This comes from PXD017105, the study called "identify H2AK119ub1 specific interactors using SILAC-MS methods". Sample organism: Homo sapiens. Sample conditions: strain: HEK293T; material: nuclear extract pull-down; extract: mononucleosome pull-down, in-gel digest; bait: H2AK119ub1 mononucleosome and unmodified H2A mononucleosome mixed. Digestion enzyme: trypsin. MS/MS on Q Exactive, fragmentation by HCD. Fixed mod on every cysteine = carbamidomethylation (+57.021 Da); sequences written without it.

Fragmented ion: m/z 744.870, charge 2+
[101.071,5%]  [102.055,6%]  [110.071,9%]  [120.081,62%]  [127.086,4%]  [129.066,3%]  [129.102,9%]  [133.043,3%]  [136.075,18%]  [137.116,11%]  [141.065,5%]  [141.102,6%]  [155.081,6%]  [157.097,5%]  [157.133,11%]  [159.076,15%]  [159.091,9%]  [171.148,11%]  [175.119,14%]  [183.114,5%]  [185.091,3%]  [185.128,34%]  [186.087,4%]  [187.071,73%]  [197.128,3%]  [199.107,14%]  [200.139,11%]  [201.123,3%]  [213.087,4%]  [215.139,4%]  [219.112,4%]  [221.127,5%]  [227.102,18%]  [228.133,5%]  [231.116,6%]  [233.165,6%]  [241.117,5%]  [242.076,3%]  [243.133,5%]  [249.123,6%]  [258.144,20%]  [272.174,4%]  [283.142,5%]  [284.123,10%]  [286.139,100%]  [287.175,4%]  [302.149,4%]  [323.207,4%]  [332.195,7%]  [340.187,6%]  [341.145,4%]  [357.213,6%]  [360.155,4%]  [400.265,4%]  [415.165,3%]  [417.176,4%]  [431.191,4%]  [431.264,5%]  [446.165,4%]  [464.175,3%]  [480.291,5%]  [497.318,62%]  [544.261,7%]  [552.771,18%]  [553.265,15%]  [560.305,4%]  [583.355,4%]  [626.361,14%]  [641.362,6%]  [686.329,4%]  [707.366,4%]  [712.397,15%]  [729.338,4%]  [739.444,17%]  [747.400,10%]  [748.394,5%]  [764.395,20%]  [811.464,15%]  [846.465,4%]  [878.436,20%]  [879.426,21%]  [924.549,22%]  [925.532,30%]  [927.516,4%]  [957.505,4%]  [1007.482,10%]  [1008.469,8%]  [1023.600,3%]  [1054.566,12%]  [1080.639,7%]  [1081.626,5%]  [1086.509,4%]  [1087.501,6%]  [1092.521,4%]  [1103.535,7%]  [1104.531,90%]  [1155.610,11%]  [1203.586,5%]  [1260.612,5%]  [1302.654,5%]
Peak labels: 102.06 = E immonium | 120.08 = F immonium | 159.08 = a2 | 185.13 = y1 | 187.07 = b2 | 197.13 = internal VP | 199.11 = internal PE-CO | 227.10 = internal PE | 258.14 = a3 | 286.14 = b3 | 332.20 = y2 | 341.15 = internal PEN | 431.26 = y3 | 544.26 = y9-NH3²⁺ | 552.77 = y9²⁺ | 560.31 = y4 | 707.37 = y5 | 764.40 = y6 | 878.44 = y7 | 1007.48 = y8 | 1086.51 = y9-H2O | 1087.50 = y9-NH3 | 1104.53 = y9 | 1203.59 = y10 | 1302.65 = y11
Top hit: GEVVPENGFEVFR(+10), 99%
Monoisotopic mass: 1487.7284 Da; Intensity explained: 48%; Precursor neutral mass: 1487.725 Da; Residues whose order the peaks leave open: G1-E2